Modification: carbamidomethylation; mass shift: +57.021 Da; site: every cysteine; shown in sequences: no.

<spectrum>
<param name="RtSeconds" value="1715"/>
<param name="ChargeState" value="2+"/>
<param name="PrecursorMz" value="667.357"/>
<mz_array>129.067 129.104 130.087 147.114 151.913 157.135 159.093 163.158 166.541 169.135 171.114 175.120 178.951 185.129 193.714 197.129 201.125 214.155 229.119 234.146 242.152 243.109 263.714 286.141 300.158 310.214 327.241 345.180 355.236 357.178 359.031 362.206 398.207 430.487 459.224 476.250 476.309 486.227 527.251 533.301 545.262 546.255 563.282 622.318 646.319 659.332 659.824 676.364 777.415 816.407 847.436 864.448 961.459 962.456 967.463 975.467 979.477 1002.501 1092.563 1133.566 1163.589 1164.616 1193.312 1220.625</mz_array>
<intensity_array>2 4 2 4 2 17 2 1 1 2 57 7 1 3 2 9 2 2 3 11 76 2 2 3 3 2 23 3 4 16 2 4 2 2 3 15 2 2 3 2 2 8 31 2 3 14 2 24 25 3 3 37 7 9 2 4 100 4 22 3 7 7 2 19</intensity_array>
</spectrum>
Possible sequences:
1. LGAIN[Deamidated]STLSNQSK | near certain
Monoisotopic mass: 1332.6885 Da
Matched intensity: 85%
Bonds covered: 12 of 12
Taxon: Homo sapiens
Observed mass: 1332.699 Da
Order not shown by the fragments: none
Assigned peaks:
129.067 int. GA
129.104 y1-H2O
130.087 y1-NH3
147.114 y1
157.135 int. AI-CO
171.114 b2
185.129 int. AI
201.125 int. LS
214.155 a3
229.119 int. IN[Deamidated]
234.146 y2
242.152 b3
243.109 int. NQ
300.158 int. AIN[Deamidated]
327.241 a4
345.180 y3-NH3
355.236 b4
357.178 int. GAIN[Deamidated]
362.206 y3
459.224 y4-NH3
476.250 y4
546.255 y5-NH3
563.282 y5
676.364 y6
777.415 y7
864.448 y8
961.459 y9-H2O
962.456 y9-NH3
979.477 y9
1092.563 y10
1163.589 y11
1220.625 y12

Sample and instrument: Source species: Homo sapiens. Protease for the digest: trypsin. These are HCD spectra.